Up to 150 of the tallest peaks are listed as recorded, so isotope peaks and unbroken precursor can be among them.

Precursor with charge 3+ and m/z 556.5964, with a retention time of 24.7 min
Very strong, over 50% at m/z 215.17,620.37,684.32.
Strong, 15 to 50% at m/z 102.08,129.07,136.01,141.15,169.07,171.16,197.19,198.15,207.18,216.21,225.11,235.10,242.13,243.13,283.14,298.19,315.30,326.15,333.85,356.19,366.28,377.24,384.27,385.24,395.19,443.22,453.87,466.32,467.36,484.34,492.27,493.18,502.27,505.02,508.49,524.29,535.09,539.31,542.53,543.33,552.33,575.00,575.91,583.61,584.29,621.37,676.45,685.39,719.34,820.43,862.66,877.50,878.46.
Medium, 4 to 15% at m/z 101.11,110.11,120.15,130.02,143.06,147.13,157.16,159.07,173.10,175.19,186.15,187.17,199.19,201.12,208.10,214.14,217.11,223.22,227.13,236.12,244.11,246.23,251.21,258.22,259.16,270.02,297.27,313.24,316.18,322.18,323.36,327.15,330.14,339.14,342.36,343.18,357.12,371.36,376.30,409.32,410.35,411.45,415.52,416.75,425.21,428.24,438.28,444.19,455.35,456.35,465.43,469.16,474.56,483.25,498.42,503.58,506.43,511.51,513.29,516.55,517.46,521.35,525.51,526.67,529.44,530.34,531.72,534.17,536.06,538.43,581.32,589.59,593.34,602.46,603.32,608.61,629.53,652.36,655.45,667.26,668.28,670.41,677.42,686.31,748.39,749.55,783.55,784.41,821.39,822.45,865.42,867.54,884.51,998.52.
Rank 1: EITSAPANTVQSM(ox)M(ox)R, 99%
Modifications: oxidation on M13 and oxidation on M14
Formula: C66H114N20O26S2
Matched intensity: 14%
Protein's organism: Toxoplasma gondii
Order not fixed by the main ion series: E1-I2, T3-A5, P6-A7, T9-V10, Q11-S12
Peak assignments: y1 175.19 | a2 215.17 | b2 243.13 | y2 322.18 | b3-H2O 326.15 | y3 469.16 | b5 502.27 | b7 670.41 | y5 684.32 | y5 M+1 685.39 | y7 884.51 | y8 998.52

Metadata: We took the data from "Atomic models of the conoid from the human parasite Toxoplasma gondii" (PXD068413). Taxonomy: Toxoplasma gondii. Protease: trypsin. The instrument in this experiment was Orbitrap Eclipse. Fragment tolerance: 0.5 m/z.